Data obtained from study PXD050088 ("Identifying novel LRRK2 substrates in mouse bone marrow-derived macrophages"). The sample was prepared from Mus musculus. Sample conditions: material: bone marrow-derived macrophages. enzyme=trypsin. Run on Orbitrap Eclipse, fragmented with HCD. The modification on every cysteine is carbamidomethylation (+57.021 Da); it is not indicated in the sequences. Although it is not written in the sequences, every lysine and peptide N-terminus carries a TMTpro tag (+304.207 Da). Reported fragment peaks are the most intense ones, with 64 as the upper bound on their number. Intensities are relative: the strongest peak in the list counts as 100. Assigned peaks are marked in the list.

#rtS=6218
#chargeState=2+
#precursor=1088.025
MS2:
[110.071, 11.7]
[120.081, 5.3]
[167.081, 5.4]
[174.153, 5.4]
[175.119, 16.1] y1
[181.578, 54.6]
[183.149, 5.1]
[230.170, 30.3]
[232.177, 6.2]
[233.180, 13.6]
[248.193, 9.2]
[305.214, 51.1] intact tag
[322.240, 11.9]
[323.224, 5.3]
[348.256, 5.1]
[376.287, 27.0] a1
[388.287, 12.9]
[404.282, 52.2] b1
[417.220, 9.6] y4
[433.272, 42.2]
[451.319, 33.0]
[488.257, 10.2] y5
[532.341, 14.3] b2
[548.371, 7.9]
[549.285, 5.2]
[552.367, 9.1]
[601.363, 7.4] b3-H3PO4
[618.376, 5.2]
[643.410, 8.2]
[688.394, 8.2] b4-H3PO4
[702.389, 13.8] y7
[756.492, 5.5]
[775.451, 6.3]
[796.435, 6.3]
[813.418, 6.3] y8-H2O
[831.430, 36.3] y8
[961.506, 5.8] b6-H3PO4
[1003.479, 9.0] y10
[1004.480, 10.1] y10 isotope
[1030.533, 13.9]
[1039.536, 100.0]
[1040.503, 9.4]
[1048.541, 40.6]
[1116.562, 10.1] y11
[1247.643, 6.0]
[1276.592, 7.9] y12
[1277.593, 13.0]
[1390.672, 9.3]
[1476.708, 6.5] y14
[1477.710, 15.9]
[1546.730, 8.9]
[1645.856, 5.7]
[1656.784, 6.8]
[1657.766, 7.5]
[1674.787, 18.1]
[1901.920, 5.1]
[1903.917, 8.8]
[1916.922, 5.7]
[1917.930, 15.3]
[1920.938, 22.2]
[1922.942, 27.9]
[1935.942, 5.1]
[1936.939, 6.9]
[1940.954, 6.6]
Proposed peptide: VQS[Phospho]SLCLGDETLAGGQR
Estimated probability: 95%
Calculated monoisotopic mass: 2174.0363 Da
Bond coverage: 11 of 16
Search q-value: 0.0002
Species: Mus musculus